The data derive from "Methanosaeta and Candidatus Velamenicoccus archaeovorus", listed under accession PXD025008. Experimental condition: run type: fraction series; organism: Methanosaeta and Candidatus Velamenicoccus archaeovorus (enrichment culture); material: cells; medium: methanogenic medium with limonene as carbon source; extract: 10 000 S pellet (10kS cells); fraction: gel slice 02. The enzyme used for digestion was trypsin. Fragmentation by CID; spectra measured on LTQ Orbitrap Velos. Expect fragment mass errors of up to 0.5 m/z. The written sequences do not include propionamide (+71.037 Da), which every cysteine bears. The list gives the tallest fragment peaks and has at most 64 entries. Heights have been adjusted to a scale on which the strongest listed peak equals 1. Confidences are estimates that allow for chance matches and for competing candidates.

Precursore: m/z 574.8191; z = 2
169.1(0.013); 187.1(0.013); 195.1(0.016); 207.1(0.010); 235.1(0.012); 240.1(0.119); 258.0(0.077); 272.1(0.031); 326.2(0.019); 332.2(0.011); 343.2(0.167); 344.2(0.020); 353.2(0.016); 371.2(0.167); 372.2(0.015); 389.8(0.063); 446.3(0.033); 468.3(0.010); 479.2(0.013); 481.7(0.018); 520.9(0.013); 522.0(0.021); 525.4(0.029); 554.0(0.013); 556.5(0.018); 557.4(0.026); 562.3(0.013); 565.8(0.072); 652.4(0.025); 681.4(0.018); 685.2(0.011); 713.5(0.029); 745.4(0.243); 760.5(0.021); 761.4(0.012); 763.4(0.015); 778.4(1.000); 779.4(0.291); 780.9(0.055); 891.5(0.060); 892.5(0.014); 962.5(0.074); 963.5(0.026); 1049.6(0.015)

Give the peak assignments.
* 240.1 = b_3-H2O
* 332.2 = y_3
* 343.2 = a_4
* 371.2 = b_4
* 372.2 = b_4+i
* 389.8 = y_7^2
* 446.3 = y_8^2
* 468.3 = b_5
* 479.2 = y_4
* 525.4 = y_10^2
* 565.8 = precursor-H2O^2
* 652.4 = b_7-H2O
* 760.5 = y_7-H2O
* 778.4 = y_7
* 779.4 = y_7+i
* 891.5 = y_8
* 892.5 = y_8+i
* 962.5 = y_9
* 963.5 = y_9+i

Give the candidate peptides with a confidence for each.
VSALPTTFGQK, probability 99%

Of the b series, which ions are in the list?
b4 and b5.

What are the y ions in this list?
y3, y4, y7, y8, y9 and y10.

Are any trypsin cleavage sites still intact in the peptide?
No missed sites.